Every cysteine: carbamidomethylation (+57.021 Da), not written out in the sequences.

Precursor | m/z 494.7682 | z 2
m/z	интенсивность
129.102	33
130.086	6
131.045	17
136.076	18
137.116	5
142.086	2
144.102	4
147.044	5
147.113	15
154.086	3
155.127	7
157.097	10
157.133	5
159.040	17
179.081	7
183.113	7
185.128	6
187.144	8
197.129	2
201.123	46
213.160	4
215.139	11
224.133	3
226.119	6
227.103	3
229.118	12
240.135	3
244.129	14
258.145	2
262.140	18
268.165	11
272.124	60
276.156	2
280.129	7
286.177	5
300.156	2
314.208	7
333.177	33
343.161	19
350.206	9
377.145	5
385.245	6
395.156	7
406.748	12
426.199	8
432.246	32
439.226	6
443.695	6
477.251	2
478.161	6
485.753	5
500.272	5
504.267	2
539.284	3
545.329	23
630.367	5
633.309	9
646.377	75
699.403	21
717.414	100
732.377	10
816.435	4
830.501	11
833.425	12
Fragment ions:
m/z 147.11: y1
m/z 262.14: y2
m/z 333.18: y3
m/z 432.25: y4
m/z 545.33: y5
m/z 646.38: y6
m/z 717.41: y7
m/z 830.50: y8
m/z 159.04: b1
m/z 272.12: b2
m/z 343.16: b3
m/z 129.10: y1-H2O
m/z 130.09: y1-NH3
m/z 699.40: y7-H2O
m/z 350.21: y7-H2O 2+
m/z 406.75: y8-H2O 2+
m/z 426.20: b4-H2O
m/z 539.28: b5-H2O
m/z 131.05: a1
m/z 244.13: a2
m/z 157.13: internal IA-CO
m/z 185.13: internal IA
m/z 187.14: internal TI-CO
m/z 197.13: internal TI-H2O
m/z 213.16: internal IV
m/z 215.14: internal TI
m/z 268.17: internal IAT-H2O
m/z 286.18: internal IAT
m/z 314.21: internal TIV
m/z 385.25: internal ATIV
Interpretation: (+43.01)-DIATIVADK [almost certain]
Elemental formula: C42H73N11O16
Precursor mass error: -1.8 ppm
From protein: Ribosome maturation protein SBDS (SBDS, Q9Y3A5)
Residues: 110-118
Stretches of unproven order: none

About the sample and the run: Source species: Homo sapiens. Recorded for this sample: material: cells; strain: 143B.TK- and its rho0 derivative (mixed); method: SILAC labelling, Q Exactive; silac mix: rho0 cells versus parental 143B.TK- cells. Proteolysis: trypsin. Fragmentation: HCD.